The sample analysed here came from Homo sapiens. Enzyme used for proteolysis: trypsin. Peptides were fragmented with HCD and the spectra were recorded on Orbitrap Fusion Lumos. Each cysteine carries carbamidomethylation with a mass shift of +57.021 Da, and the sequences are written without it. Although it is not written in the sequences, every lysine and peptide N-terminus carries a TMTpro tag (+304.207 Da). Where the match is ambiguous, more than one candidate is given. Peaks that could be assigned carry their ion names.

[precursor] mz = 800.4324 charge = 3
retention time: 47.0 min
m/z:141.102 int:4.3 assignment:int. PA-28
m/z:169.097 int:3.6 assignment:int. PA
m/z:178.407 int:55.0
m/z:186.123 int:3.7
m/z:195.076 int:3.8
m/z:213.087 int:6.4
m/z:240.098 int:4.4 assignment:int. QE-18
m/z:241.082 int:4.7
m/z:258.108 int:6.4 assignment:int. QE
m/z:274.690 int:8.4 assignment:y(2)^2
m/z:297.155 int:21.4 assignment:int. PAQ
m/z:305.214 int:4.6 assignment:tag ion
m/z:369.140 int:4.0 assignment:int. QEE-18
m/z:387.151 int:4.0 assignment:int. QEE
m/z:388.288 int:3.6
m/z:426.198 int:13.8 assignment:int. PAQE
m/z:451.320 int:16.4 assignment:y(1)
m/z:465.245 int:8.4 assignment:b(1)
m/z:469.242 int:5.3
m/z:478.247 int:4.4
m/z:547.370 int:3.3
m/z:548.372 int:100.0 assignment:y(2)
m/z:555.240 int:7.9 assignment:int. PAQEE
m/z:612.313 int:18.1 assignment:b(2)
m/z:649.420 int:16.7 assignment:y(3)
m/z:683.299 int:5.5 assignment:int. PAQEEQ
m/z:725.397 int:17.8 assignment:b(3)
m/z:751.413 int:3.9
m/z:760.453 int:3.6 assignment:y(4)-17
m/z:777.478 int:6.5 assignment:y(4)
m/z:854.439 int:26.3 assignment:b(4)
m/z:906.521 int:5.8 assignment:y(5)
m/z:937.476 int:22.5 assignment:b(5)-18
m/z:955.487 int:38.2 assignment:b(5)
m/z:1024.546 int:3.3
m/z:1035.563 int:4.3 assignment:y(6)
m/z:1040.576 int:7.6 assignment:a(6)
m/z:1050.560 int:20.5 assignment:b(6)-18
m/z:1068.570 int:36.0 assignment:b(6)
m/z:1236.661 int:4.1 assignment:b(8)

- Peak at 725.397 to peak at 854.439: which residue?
  Observed 129.042, residue mass 129.043, matched to glutamate (E).

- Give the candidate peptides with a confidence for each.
  CFLETLPAQEEQTPK (almost certain)

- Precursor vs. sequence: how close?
  The calculated m/z is 800.4306, so the error is +2.3 ppm.

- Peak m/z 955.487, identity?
  mz=955.487; ion=b(5); description=the first 5 residues (CFLET), charge 1+

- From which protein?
  Chromatin assembly factor 1 subunit A (CHAF1A, Q13111), residues 710 to 724.